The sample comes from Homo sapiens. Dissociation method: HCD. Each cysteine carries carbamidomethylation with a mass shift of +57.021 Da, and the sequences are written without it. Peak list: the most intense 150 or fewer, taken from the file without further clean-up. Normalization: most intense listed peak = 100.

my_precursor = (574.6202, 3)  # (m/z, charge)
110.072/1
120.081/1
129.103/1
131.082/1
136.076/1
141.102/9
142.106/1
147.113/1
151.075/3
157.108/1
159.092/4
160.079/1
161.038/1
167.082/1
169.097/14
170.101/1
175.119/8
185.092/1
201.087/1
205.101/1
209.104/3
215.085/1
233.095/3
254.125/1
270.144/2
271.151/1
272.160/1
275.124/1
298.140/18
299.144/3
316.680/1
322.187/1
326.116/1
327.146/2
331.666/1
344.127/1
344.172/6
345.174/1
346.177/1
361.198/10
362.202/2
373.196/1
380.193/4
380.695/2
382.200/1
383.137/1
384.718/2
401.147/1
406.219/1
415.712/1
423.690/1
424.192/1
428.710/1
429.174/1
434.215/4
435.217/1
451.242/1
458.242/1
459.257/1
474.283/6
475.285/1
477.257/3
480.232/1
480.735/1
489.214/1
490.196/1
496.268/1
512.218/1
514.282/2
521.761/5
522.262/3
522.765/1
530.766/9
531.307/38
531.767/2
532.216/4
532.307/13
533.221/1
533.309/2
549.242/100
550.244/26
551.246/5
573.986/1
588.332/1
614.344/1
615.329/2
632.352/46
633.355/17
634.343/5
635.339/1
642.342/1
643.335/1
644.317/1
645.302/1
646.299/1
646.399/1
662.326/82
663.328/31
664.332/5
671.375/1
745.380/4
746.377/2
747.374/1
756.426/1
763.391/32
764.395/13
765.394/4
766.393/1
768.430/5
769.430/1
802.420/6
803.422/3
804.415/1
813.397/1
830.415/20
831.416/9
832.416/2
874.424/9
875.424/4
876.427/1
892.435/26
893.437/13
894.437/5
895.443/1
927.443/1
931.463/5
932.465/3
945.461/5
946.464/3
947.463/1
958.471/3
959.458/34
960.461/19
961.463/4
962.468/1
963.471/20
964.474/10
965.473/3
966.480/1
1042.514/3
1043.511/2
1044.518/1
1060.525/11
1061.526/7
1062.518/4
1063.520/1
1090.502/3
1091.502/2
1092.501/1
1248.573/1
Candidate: RNYDIPAEMTGLWR
Certainty: 0.99
PTMs: none | Chemical formula: C76H116N22O22S | Mass error: +1.9 ppm | Bonds covered: 11 of 13 | Observed mass: 1720.839 Da
Fragment matches:
| m/z | ion |
|---|---|
| 549.242 | b4 |
| 662.326 | b5 |
| 632.352 | y5 |
| 531.307 | y4 |
| 959.458 | b8 |
| 763.391 | y6 |
| 663.328 | b5 M+1 |
| 892.435 | y7 |
| 550.244 | b4 M+1 |
| 963.471 | y8 |
| 830.415 | b7 |
| 960.461 | b8 M+1 |
| 298.140 | internal PAE |
| 633.355 | y5 M+1 |
| 169.097 | internal PA |
| 764.395 | y6 M+1 |
| 893.437 | y7 M+1 |
| 532.307 | y4 M+1 |
| 1060.525 | y9 |
| 964.474 | y8 M+1 |
| 361.198 | y2 |
| 141.102 | internal PA-28 |
| 530.766 | y9^2 |
| 831.416 | b7 M+1 |
| 874.424 | y7-18 |
| 175.119 | y1 |
| 1061.526 | y9 M+1 |
| 802.420 | a7 |
| 344.172 | y2-17 |
| 474.283 | y3 |
| 664.332 | b5 M+2 |
| 521.761 | y9-18^2 |
| 945.461 | y8-18 |
| 931.463 | a8 |
| 894.437 | y7 M+2 |
| 551.246 | b4 M+2 |
| 961.463 | b8 M+2 |
| 532.216 | b4-17 |
| 159.092 | W immonium |
| 875.424 | y7-18 M+1 |
| 745.380 | y6-18 |
| 380.193 | b6^2 |
| 765.394 | y6 M+2 |
| 434.215 | b3 |
| 299.144 | internal PAE M+1 |
| 965.473 | y8 M+2 |
| 1090.502 | b9 |
| 946.464 | y8-18 M+1 |
| 233.095 | internal MT |
| 522.262 | y9-18^2 M+1 |
| 803.422 | a7 M+1 |
| 932.465 | a8 M+1 |
| 1042.514 | y9-18 |
| 746.377 | y6-18 M+1 |
| 1091.502 | b9 M+1 |
| 832.416 | b7 M+2 |
| 1043.511 | y9-18 M+1 |
| 615.329 | y5-17 |
| 362.202 | y2 M+1 |
| 533.309 | y4 M+2 |
| 380.695 | b6^2 M+1 |
| 514.282 | y4-17 |
| 275.124 | b4^2 |
| 475.285 | y3 M+1 |
| 205.101 | internal MT-28 |
| 157.108 | y1-18 |
| 316.680 | y5^2 |
| 876.427 | y7-18 M+2 |
| 614.344 | y5-18 |
| 136.076 | Y immonium |
| 170.101 | internal PA M+1 |
| 533.221 | b4-17 M+1 |
| 480.735 | b8^2 M+1 |
| 201.087 | internal AE |
| 345.174 | y2-17 M+1 |
| 415.712 | b7^2 |
| 645.302 | b5-17 |
| 895.443 | y7 M+3 |
| 406.219 | a3 |
| 480.232 | b8^2 |
| 272.160 | internal TGL |
| 947.463 | y8-18 M+2 |
| 766.393 | y6 M+3 |
| 1248.573 | b11 |
| 962.468 | b8 M+3 |
| 1092.501 | b9 M+2 |
| 331.666 | b5^2 |
| 215.085 | internal MT-18 |
| 1044.518 | y9-18 M+2 |
| 747.374 | y6-18 M+2 |
| 435.217 | b3 M+1 |
| 522.765 | y9-18^2 M+2 |
| 382.200 | y6^2 |
| 966.480 | y8 M+3 |
| 458.242 | internal TGLW |
| 142.106 | internal PA-28 M+1 |
| 813.397 | b7-17 |
| 254.125 | b2-17 |
| 644.317 | b5-18 |
| 373.196 | y6-18^2 |